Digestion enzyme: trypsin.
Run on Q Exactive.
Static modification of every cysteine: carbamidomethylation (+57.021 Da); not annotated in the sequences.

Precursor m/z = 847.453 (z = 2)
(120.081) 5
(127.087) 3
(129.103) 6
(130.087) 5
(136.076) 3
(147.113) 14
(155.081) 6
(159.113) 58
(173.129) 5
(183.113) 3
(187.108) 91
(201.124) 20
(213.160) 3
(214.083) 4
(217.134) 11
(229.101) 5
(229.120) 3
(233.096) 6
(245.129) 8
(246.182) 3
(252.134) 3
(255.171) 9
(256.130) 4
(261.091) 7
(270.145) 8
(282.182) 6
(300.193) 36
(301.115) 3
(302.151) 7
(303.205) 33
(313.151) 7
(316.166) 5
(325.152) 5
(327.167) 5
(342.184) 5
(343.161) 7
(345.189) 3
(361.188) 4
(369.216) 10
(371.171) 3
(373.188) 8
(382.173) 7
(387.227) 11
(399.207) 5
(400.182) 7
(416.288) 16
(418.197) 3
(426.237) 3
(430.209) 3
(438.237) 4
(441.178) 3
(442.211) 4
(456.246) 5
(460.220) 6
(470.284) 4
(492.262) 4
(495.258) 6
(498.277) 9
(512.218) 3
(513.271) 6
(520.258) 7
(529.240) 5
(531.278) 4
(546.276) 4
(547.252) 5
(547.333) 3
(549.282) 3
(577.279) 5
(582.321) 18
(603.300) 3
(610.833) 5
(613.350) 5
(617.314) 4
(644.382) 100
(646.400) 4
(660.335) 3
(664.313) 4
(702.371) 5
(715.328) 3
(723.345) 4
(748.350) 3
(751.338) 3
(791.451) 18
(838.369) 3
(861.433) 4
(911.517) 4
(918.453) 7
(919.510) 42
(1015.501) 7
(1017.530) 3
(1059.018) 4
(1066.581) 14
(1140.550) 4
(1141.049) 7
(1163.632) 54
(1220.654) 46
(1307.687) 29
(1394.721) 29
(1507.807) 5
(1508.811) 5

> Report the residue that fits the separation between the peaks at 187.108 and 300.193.
gap=113.085; residue=leucine or isoleucine (L/I); residue mass=113.084

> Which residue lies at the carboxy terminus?
K, lysine.

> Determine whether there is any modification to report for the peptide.
No.

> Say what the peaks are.
* 120.081 = Imm-F
* 127.087 = internal GP-CO
* 129.103 = y1-H2O
* 130.087 = y1-NH3
* 147.113 = y1
* 155.081 = internal GP
* 159.113 = a2
* 173.129 = internal LS-CO
* 183.113 = internal LS-H2O
* 187.108 = b2
* 201.124 = internal LS
* 213.160 = internal VL
* 217.134 = internal PF-CO
* 229.101 = internal PM
* 245.129 = internal PF
* 246.182 = y2
* 282.182 = b3-H2O
* 300.193 = b3
* 302.151 = internal GPF
* 303.205 = y3
* 316.166 = internal PFA
* 342.184 = internal PMI
* 369.216 = b4-H2O
* 373.188 = internal GPFA
* 387.227 = b4
* 399.207 = internal PMIG
* 416.288 = y4
* 456.246 = b5-H2O
* 498.277 = internal PMIGV
* 513.271 = b6-H2O
* 520.258 = internal PFAGF
* 531.278 = b6
* 547.333 = y5
* 582.321 = y11²⁺
* 610.833 = y12²⁺
* 617.314 = internal PFAGFP
* 644.382 = y6
* 791.451 = y7
* 919.510 = y9
* 1066.581 = y10
* 1163.632 = y11
* 1220.654 = y12
* 1307.687 = y13
* 1394.721 = y14
* 1507.807 = y15
* 1508.811 = y15 iso1

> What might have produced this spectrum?
#1 SVLSSGPFAGFPMIGVK	99%

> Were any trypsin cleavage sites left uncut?
None present.